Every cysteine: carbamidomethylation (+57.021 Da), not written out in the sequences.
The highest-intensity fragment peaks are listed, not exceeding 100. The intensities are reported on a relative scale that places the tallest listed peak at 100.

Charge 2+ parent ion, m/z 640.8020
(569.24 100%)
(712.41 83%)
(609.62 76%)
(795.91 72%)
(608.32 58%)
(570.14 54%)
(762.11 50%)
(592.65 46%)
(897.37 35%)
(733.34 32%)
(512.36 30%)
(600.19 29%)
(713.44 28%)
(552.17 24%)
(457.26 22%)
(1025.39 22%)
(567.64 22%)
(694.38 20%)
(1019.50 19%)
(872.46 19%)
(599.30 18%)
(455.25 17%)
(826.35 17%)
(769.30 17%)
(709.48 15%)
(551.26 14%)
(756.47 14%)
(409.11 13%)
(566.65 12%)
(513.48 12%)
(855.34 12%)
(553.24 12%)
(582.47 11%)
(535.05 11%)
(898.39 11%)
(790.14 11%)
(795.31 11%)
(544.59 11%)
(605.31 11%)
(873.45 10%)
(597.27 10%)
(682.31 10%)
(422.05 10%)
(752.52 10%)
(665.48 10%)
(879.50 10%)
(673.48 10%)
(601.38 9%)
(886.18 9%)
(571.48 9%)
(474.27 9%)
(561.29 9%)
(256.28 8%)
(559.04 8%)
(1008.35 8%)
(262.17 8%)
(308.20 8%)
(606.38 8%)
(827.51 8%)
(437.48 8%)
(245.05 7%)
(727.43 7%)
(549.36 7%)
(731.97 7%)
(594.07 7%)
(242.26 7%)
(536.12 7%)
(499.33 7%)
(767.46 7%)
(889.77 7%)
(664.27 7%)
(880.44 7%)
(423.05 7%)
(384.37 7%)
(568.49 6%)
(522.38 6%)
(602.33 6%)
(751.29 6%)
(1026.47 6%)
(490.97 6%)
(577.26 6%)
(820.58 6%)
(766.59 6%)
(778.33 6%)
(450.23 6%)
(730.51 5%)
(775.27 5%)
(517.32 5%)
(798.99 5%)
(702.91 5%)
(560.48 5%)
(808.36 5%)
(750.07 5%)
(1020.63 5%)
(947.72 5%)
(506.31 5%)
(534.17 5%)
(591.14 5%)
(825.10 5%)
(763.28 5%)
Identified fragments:
y4: 569.24
b8: 712.41
y8: 897.37
b6: 512.36
b8 M+1: 713.44
y4-NH3: 552.17
y9: 1025.39
b8-H2O: 694.38
b10: 1019.50
b9: 872.46
b7: 599.30
b5: 455.25
y7: 826.35
y6: 769.30
y3: 409.11
b6 M+1: 513.48
y4-NH3 M+1: 553.24
y8 M+1: 898.39
y11++: 605.31
b9 M+1: 873.45
y5: 682.31
b3: 256.28
y2: 262.17
y7 M+1: 827.51
y2-NH3: 245.05
y5-H2O: 664.27
b4: 384.37
y6-H2O: 751.29
y9 M+1: 1026.47
y7-H2O: 808.36
b10 M+1: 1020.63
Putative IDs: {"AAIKAGSICM[Oxidation]NE": "confident"}
Mods: oxidation on M10
Theoretical neutral mass: 1279.5901 Da
Precursor mass error: -0.5 ppm
Share of listed intensity explained: 39%
Bond coverage: 9 of 11
Source protein: Saccharopine dehydrogenase [NADP(+), L-glutamate-forming] (lys9, O59711)
Location: 110-121
Protein's organism: Schizosaccharomyces pombe
Residues whose order the peaks leave open: A2-I3, N11-E12

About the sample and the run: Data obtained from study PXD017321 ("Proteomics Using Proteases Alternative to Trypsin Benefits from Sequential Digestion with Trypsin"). This one is from Schizosaccharomyces pombe OY26. The sample: strain: oy26; material: whole cell lysate; extract: in-gel digest with GluC. The digestion used Glu-C. Measured on LTQ Orbitrap Elite (CID). Low-resolution MS/MS; allow 0.5 m/z on fragment masses.